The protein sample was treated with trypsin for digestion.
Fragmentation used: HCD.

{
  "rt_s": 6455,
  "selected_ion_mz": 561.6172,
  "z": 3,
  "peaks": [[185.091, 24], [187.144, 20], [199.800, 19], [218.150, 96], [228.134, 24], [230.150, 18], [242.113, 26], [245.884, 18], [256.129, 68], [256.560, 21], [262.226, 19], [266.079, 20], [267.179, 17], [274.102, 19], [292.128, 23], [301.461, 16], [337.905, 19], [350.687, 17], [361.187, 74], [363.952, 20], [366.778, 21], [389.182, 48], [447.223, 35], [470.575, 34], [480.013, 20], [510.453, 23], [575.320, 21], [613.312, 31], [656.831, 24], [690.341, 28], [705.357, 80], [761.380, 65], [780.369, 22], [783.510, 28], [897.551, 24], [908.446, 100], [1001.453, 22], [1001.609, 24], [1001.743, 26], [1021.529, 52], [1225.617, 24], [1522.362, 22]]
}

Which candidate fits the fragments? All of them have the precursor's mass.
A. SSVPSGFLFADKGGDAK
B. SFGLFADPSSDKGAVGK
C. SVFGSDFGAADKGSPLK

SSVPSGFLFADKGGDAK, listed as A. Matching the b and y ions to the spectrum gives 11 for A, 1 for B and 0 for C.

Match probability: 99%
What each peak is:
185.091,int(PS)
218.150,y2
242.113,int(PSG)
256.129,b3-H2O
292.128,int(SGF)
389.182,int(PSGF)
447.223,y5
470.575,y14+++
575.320,y6
613.312,y12++
656.831,y13++
690.341,y7
705.357,y14++
761.380,y8
908.446,y9
1021.529,y10
1225.617,y12